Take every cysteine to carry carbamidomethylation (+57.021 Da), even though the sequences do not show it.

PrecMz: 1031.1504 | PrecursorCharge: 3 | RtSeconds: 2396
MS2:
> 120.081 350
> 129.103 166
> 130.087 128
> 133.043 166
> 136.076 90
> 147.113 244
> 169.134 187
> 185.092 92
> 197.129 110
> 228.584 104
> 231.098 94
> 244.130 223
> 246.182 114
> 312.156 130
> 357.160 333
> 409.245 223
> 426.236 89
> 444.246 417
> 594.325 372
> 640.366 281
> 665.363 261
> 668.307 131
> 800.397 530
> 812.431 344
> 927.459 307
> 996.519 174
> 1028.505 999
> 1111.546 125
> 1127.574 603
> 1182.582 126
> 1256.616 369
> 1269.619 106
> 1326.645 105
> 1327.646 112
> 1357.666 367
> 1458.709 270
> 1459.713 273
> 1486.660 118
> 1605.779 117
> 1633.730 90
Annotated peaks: 120.08 is imm. F; 129.10 is y1-H2O+; 130.09 is y1-NH3+; 133.04 is imm. C(cam); 136.08 is imm. Y; 147.11 is y1+; 169.13 is internal PV-CO; 197.13 is internal PV; 231.10 is internal TE; 244.13 is b2+; 246.18 is y2+; 312.16 is internal PVD; 357.16 is internal PVC; 409.25 is y3+; 426.24 is b4-H2O+; 444.25 is b4+; 594.33 is y5+; 640.37 is b6+; 665.36 is y6+; 668.31 is internal PVCPVD; 800.40 is b7+; 812.43 is y7+; 927.46 is y8+; 996.52 is b9+; 1028.51 is y9+; 1111.55 is b10+; 1127.57 is y10+; 1182.58 is b11+; 1256.62 is y11+; 1269.62 is b12+; 1326.65 is b13+; 1327.65 is b13+ isotope; 1357.67 is y12+; 1458.71 is y13+; 1459.71 is y13+ isotope; 1486.66 is b14+; 1605.78 is y14+; 1633.73 is b15+
Top hit: KDSLPVCPVDASGCFTTEVTDFAGQYVK
Est. probability: 0.99
Mods: only the fixed ones
Calculated monoisotopic mass: 3090.4314 Da
Matched intensity: 98%
From protein: Isoleucine--tRNA ligase, cytoplasmic (IARS1, P41252)
Species: Homo sapiens

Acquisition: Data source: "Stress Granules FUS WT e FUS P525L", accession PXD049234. Taxonomy: Homo sapiens. Experimental condition: material: stress granule immunoprecipitate; genotype: FUS wild type; treatment: anti-GFP pull-down (GFP-G3BP1); stress: sodium arsenite 0.5 mM. For digestion, trypsin was used. MS/MS on Orbitrap Exploris 480, fragmentation by HCD.